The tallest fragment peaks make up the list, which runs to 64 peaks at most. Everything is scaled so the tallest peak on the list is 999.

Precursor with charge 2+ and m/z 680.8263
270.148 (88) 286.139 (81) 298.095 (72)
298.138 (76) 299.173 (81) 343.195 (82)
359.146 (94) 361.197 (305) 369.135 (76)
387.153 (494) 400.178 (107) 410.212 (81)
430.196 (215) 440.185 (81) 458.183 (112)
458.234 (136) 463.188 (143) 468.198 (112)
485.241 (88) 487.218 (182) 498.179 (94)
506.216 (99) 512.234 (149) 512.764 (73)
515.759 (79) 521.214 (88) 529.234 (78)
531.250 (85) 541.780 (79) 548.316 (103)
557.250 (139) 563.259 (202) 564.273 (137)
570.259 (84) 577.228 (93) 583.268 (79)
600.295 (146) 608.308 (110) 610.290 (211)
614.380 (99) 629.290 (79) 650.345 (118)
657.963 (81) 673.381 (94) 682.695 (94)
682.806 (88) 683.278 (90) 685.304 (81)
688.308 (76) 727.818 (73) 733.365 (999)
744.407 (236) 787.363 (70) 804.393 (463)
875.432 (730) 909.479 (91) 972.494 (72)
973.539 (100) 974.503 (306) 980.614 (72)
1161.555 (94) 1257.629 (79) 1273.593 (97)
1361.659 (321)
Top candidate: AEGEVAAGLSDWR [firm, 99%]
Monoisotopic mass: 1359.6419 Da
Error: -2.8 ppm
Intensity explained: 44%
Bonds covered: 7 of 12
From protein: Cytochrome c-type biogenesis protein ccmI (CCNA_02850, A0A0H3CBP2)
Position in protein: 238-250
Measured neutral mass: 1359.638 Da
Order taken from the database: A1-E4, S10-D11, W12-R13
Peak labels:
| m/z | ion |
|---|---|
| 286.139 | internal GEV |
| 299.173 | internal VAAG |
| 361.197 | y2 |
| 369.135 | b4-H2O |
| 387.153 | b4 |
| 557.250 | b6 |
| 563.259 | y4 |
| 610.290 | b7-H2O |
| 685.304 | b8 |
| 733.365 | y6 |
| 787.363 | y7-NH3 |
| 804.393 | y7 |
| 875.432 | y8 |
| 974.503 | y9 |

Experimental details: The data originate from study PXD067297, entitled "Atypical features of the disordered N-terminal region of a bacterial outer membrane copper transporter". Derived from Caulobacter vibrioides NA1000. Conditions of this sample: strain: NA1000; medium: PYE. Digestion was done with trypsin. What were the spectra measured on? timsTOF Pro.